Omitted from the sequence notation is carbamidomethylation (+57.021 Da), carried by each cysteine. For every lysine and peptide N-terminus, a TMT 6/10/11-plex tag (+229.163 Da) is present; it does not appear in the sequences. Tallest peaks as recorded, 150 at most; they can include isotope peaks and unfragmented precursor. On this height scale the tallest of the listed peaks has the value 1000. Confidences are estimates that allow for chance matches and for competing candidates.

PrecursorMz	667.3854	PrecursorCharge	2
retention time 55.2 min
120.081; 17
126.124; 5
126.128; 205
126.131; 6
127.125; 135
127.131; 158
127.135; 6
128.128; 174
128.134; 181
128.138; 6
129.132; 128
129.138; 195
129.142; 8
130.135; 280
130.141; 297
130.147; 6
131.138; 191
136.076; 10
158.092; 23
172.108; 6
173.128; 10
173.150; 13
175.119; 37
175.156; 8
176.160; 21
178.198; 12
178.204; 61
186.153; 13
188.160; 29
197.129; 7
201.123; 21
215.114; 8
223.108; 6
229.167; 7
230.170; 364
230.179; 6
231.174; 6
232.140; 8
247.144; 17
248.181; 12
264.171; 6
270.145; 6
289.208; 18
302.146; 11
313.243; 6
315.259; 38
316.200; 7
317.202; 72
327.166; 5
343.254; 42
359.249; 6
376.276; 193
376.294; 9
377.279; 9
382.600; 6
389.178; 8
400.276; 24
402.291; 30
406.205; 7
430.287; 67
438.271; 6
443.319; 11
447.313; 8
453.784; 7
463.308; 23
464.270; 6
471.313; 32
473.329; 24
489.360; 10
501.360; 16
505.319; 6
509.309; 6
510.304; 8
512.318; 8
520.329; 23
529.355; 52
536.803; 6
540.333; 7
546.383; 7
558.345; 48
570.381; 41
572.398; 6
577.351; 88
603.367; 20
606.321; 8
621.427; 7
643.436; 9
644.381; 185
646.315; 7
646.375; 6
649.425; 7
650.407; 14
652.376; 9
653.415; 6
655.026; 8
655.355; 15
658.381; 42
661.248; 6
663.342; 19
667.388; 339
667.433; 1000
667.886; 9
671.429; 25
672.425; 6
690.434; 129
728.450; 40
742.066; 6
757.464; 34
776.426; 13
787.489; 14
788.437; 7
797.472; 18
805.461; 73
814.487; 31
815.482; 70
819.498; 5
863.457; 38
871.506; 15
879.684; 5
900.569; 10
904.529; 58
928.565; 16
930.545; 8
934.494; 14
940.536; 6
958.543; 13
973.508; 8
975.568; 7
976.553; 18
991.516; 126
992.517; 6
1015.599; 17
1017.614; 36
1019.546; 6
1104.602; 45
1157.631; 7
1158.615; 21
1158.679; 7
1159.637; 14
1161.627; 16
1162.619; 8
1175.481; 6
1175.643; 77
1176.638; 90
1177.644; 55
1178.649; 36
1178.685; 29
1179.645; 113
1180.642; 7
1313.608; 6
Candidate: LGASLGSLSSGR (99%)
PTMs: only the fixed ones
Error: -0.1 ppm
Explained intensity: 51%
Cleavages seen: 11 of 11
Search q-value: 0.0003
Source protein: Peroxisomal acyl-coenzyme A oxidase 3 (Acox3, Q9EPL9)
Organism: Mus musculus
Residues whose order the peaks leave open: none
Assignments: reporter 126.124, reporter 126.128, reporter 126.131, reporter 127.125, reporter 127.131, reporter 127.135, reporter 128.128, reporter 128.134, reporter 128.138, reporter 129.132, reporter 129.138, reporter 129.142, reporter 130.135, reporter 130.141, reporter 130.147, reporter 131.138, y(1)-NH3 158.092, y(1) 175.119, y(2)-NH3 215.114, cleaved tag 230.170, cleaved tag+i 231.174, y(2) 232.140, y(3)-NH3 302.146, a(1) 315.259, b(1) 343.254, y(4)-NH3 389.178, b(2) 400.276, y(4) 406.205, a(3) 443.319, b(3) 471.313, b(4)-H2O 540.333, b(4) 558.345, y(6) 606.321, a(5) 643.436, y(7)-NH3 646.315, b(5)-H2O 653.415, parent-H2O(2+) 658.381, y(7) 663.342, parent(2+) 667.388, parent(2+)+i 667.886, b(5) 671.429, b(6) 728.450, y(8) 776.426, a(7) 787.489, b(7)-H2O 797.472, b(7) 815.482, y(9) 863.457, a(8) 900.569, b(8) 928.565, y(10) 934.494, y(11)-H2O 973.508, y(11) 991.516, y(11)+i 992.517, b(9) 1015.599

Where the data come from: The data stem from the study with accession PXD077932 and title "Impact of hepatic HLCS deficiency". The sample material stems from Mus musculus. Digestion was done with trypsin. The peptide ions were fragmented by HCD; the mass spectrometer was Orbitrap Fusion Lumos.